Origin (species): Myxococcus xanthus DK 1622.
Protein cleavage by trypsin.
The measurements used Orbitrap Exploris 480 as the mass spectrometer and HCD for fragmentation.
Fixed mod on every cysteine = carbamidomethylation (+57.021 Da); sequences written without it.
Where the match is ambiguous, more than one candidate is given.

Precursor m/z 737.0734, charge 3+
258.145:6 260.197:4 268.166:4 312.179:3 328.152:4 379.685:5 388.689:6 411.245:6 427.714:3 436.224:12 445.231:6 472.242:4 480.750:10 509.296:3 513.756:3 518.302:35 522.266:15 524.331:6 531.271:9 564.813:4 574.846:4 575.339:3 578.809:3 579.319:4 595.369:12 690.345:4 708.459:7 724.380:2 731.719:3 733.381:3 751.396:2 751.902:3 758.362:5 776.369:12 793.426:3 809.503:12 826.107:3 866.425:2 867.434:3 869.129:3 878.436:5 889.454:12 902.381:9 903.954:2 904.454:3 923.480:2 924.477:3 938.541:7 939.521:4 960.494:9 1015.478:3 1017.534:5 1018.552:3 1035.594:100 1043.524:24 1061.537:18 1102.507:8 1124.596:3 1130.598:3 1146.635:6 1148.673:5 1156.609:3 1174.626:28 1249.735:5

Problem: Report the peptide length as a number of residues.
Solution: 20 residues.

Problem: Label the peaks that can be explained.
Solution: {"1035.59": "y9", "518.30": "y9^2", "1174.63": "b11", "1043.52": "b10-H2O", "1061.54": "b10", "522.27": "b10-H2O^2", "809.50": "y7", "595.37": "y5", "889.45": "b8", "776.37": "b7", "436.22": "b8-H2O^2", "480.75": "b9^2", "960.49": "b9", "531.27": "b10^2", "938.54": "y8", "708.46": "y6", "411.25": "y3", "1146.64": "a11", "445.23": "b8^2", "388.69": "b7^2", "524.33": "y4", "1148.67": "y10", "379.69": "b7-H2O^2", "758.36": "b7-H2O", "1249.74": "y11", "328.15": "internal PET", "574.85": "y10^2", "472.24": "b9-NH3^2", "578.81": "b11-H2O^2", "312.18": "y2", "751.90": "b14^2 isotope", "1156.61": "b11-H2O", "509.30": "y9-H2O^2", "751.40": "b14^2"}

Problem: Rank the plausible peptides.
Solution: ARAENFSLATLPETLALVHR (very strong)

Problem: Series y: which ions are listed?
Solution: y2, y3, y4, y5, y6, y7, y8, y9, y10 and y11.

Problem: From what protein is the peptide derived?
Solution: Peptidase, U32 family (MXAN_5839, Q1D047), residues 41 to 60.

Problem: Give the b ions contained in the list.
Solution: b7, b8, b9, b10, b11 and b14.

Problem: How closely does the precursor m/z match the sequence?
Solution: The calculated m/z is 737.0744, so the error is -1.4 ppm.